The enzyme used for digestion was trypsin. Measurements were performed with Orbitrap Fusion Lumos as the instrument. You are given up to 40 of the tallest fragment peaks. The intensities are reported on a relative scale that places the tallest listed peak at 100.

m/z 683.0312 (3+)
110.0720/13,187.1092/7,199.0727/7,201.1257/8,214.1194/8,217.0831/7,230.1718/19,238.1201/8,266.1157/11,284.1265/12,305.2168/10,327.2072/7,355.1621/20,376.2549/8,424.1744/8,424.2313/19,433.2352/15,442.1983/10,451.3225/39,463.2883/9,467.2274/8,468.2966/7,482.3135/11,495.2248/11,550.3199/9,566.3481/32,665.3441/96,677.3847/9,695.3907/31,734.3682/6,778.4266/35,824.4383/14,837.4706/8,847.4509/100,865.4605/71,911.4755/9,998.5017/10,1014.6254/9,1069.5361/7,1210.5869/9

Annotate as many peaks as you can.
int. SE-H2O 199.07
int. LS 201.13
int. SE 217.08
whole tag 305.22
b1 376.25
y1 451.32
b2 463.29
b3 550.32
y2 566.35
b4 665.34
y3-H2O 677.38
y3 695.39
b5 778.43
y4 824.44
a6 837.47
b6-H2O 847.45
b6 865.46
y5 911.48
y6 998.50
y7 1069.54

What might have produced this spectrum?
[+304.2071]-ASSDLSIASSEEDK[+304.2071], almost certain

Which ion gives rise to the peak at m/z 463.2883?
m/z 463.2883 represents b2, namely the first 2 residues (AS), charge 1+.

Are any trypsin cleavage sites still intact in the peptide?
Missed sites: 0.

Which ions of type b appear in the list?
b1, b2, b3, b4, b5 and b6.